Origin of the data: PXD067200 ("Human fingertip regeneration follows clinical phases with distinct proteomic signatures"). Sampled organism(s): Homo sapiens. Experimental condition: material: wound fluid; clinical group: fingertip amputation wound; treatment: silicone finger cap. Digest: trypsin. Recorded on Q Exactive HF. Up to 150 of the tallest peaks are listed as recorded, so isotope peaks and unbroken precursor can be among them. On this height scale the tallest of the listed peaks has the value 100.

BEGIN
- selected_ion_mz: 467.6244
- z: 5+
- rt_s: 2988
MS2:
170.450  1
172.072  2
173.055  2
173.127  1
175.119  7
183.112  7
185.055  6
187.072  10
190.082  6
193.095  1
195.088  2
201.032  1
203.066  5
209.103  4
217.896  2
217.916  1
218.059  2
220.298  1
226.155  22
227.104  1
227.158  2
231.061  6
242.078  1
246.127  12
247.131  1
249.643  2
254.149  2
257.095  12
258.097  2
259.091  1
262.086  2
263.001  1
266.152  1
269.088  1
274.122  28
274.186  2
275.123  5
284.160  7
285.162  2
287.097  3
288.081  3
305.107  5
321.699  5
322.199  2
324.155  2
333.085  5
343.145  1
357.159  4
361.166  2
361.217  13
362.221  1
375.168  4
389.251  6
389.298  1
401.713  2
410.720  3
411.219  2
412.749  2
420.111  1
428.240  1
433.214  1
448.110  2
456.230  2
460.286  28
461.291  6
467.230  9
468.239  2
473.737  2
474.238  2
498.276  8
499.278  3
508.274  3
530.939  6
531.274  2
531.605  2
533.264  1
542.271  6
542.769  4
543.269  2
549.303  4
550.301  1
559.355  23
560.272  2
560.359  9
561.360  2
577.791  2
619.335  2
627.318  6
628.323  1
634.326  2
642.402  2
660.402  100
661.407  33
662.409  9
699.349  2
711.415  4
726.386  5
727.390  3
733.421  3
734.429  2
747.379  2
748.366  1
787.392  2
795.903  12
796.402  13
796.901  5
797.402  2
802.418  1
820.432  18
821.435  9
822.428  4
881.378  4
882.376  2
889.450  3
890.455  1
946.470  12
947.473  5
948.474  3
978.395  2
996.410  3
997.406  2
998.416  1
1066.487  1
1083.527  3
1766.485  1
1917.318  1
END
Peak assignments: y1 +R (175.119) | y2 +V (274.186) | y3 +S (361.217) | y4 +H (498.276) | y4^2 (249.643) | y5 +E (627.318) | y6 +V (726.386) | y7 +Y (889.450) | y8 +G (946.470) | y8^2 (473.737) | y9 +H (1083.527) | y9^2 (542.271) | y10^2 +A (577.791) | y11^2 +I (634.326) | y13^2 +PE (747.379) | y14^2 +P (795.903) | y14^3 (530.939) | b2 +AD (187.072) | y9-NH3 (1066.487) | y9-H2O^2 (533.264) | y14-NH3^2 (787.392) | int(DDG) (288.081) | int(PPE) (324.155) | int(DGC[Carbamidomethyl]) (333.085) | int(DDGC[Carbamidomethyl]) (448.110) | int(PPEIA) (508.274) | int(PKPPE) (549.303) | y3+i (362.221) | y8^2+i (474.238) | y4+i (499.278) | y14^3+i (531.274) | y14^3+2i (531.605) | y9^2+i (542.769) | y9^2+2i (543.269) | int(PKPPE)+i (550.301) | y5+i (628.323) | y6+i (727.390) | y14^2+i (796.402) | y14^2+2i (796.901) | y14^2+3i (797.402) | y7+i (890.455) | y8+i (947.473) | y8+2i (948.474)
Possible sequences:
- ADDGC[Carbamidomethyl]PKPPEIAHGYVEHSVR - 0.99
PTMs: carbamidomethylation on C5
Elemental formula: C100H152N30O33S
Calculated monoisotopic mass: 2333.0859 Da
Precursor error: -0.1 ppm
Share of listed intensity explained: 26%
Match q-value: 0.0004
Organism: Homo sapiens
Residues the ladder does not order: A1-D2, D3-K7, P9-E10